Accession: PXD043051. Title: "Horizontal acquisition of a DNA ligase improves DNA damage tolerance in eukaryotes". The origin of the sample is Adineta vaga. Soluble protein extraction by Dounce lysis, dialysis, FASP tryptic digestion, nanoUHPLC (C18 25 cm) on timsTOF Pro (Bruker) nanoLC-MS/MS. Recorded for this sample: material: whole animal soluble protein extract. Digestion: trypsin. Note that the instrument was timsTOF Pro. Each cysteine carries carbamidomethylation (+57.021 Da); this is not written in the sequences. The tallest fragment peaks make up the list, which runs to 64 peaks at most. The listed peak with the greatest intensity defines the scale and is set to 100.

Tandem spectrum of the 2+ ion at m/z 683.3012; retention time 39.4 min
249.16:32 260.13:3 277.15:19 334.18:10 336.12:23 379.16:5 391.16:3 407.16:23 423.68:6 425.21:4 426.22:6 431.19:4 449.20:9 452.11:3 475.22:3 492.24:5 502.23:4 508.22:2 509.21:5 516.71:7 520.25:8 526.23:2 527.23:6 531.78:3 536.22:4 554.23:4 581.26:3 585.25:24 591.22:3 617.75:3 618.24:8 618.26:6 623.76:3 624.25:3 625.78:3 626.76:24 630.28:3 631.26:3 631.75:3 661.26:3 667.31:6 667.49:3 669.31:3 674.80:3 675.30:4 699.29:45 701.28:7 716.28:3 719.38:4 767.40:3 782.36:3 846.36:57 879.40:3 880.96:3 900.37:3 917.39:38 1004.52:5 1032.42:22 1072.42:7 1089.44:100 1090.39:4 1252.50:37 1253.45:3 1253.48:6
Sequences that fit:
* IYGDAFNCSYR	0.99
Chemical formula: C60H84N16O19S
Intensity explained: 79%
Cleavages seen: 8 of 10
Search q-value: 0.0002
Residues whose order the peaks leave open: S9-R11
Matched peaks:
249.16 32 a2
260.13 3 none
277.15 19 b2
334.18 10 b3
336.12 23 internal YGD
379.16 5 none
391.16 3 none
407.16 23 internal YGDA
423.68 6 y6(2+)
425.21 4 y3
426.22 6 none
431.19 4 b4-H2O
449.20 9 b4
452.11 3 none
475.22 3 none
492.24 5 none
502.23 4 b5-H2O
508.22 2 none
509.21 5 none
516.71 7 y8(2+)
520.25 8 b5
526.23 2 none
527.23 6 none
531.78 3 none
536.22 4 y9-H2O(2+)
554.23 4 none
581.26 3 none
585.25 24 y4
591.22 3 none
617.75 3 y10-H2O(2+)
618.24 8 y10-NH3(2+)
618.26 6 none
623.76 3 none
624.25 3 none
625.78 3 none
626.76 24 y10(2+)
630.28 3 none
631.26 3 none
631.75 3 none
661.26 3 none
667.31 6 b6
667.49 3 none
669.31 3 none
674.80 3 none
675.30 4 none
699.29 45 y5
701.28 7 none
716.28 3 none
719.38 4 none
767.40 3 none
782.36 3 none
846.36 57 y6
879.40 3 none
880.96 3 none
900.37 3 y7-NH3
917.39 38 y7
1004.52 5 none
1032.42 22 y8
1072.42 7 y9-NH3
1089.44 100 y9
1090.39 4 none
1252.50 37 y10
1253.45 3 none
1253.48 6 none